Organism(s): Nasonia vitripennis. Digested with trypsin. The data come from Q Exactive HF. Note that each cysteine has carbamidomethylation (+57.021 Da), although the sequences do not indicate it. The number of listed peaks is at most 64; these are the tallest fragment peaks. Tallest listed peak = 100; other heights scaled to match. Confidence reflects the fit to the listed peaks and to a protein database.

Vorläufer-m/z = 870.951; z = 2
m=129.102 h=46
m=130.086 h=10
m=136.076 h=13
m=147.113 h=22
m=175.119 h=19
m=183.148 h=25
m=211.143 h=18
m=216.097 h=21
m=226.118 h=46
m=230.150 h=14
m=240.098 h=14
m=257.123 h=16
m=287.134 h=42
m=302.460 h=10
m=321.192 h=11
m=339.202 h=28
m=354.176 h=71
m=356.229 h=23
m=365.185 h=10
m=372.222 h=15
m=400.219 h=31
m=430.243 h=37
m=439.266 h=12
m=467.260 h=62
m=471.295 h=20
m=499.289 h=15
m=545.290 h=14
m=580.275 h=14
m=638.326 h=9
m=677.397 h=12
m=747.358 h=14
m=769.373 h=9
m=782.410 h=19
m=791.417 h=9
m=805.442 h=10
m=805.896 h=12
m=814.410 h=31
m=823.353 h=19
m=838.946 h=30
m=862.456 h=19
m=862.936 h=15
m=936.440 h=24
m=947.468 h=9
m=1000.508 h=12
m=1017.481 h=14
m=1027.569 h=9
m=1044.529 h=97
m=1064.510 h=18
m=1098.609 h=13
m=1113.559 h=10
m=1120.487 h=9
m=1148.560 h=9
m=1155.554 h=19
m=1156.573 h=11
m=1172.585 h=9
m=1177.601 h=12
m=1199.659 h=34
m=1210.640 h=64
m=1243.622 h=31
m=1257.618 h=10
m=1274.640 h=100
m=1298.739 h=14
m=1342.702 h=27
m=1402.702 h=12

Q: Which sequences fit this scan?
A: LPQQPIQLNESQM(+15.99)AK - 99%

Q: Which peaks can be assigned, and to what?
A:
- 129.102: y1-H2O
- 130.086: y1-NH3
- 147.113: y1
- 183.148: a2
- 211.143: b2
- 321.192: b3-H2O
- 339.202: b3
- 354.176: int PQQ
- 365.185: y3
- 439.266: a4
- 467.260: b4
- 580.275: y5
- 677.397: b6
- 782.410: y14-CH4SO²⁺
- 805.442: b7
- 805.896: y14-NH3²⁺
- 814.410: y14²⁺
- 823.353: y7
- 838.946: prec-CH4SO²⁺
- 936.440: y8
- 1000.508: y9-CH4SO
- 1064.510: y9
- 1177.601: y10
- 1210.640: y11-CH4SO
- 1257.618: y11-NH3
- 1274.640: y11
- 1402.702: y12
Apparently also in the isolation window: SGAAIVAQPSISNANVDK (2+), giving b3 216.097, b4 287.134, b5 400.219, b6 499.289, y7 747.358, y10 1044.529, y11 1172.585, y12 1243.622, y13 1342.702